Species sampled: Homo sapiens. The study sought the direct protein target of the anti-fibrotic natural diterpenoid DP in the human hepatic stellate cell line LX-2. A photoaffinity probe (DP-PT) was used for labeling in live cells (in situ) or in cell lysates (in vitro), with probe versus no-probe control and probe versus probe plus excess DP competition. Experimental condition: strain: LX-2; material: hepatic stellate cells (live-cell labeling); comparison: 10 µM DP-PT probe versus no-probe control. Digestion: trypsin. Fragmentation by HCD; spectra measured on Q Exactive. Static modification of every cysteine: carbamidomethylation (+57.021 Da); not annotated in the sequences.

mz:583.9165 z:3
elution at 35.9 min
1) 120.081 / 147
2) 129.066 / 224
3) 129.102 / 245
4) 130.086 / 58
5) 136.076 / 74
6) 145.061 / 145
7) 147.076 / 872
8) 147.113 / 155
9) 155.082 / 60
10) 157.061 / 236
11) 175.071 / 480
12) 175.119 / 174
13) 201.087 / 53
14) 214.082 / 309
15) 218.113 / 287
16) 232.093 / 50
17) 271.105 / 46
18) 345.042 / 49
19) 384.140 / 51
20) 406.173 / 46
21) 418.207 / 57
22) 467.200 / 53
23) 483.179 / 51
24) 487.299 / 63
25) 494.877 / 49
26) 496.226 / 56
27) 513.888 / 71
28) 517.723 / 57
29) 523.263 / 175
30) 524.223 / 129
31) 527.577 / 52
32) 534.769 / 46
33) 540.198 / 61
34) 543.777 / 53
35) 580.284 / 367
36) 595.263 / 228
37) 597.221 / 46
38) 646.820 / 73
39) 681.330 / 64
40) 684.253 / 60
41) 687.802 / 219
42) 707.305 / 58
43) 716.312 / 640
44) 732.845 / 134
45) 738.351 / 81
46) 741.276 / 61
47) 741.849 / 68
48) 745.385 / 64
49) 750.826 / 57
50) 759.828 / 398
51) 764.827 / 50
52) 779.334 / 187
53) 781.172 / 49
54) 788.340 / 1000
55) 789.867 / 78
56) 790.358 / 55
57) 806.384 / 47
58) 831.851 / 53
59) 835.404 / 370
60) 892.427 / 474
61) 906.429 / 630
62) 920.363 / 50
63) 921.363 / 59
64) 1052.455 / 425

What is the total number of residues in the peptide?
Peptide length = 20 residues.

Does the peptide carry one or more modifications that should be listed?
No, none to report.

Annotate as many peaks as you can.
m/z 120.081: imm. F
m/z 129.066: internal GA
m/z 145.061: internal SG
m/z 147.076: a2
m/z 155.082: internal GP
m/z 157.061: b2-18
m/z 175.071: b2
m/z 175.119: y1
m/z 214.082: b3-18
m/z 232.093: b3
m/z 418.207: y9(2+)
m/z 517.723: y11-18(2+)
m/z 523.263: y5
m/z 580.284: y6
m/z 595.263: y12(2+)
m/z 681.330: y7
m/z 687.802: y15(2+)
m/z 707.305: y16-18(2+)
m/z 716.312: y16(2+)
m/z 738.351: y8
m/z 750.826: y17-18(2+)
m/z 759.828: y17(2+)
m/z 779.334: y18-18(2+)
m/z 788.340: y18(2+)
m/z 831.851: y19(2+)
m/z 835.404: y9
m/z 892.427: y10
m/z 1052.455: y11

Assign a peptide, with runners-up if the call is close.
SSGSGGGAHCGPGTGGFGSR, secure, 99%

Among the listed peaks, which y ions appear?
y1, y5, y6, y7, y8, y9, y10, y11, y12, y15, y16, y17, y18 and y19.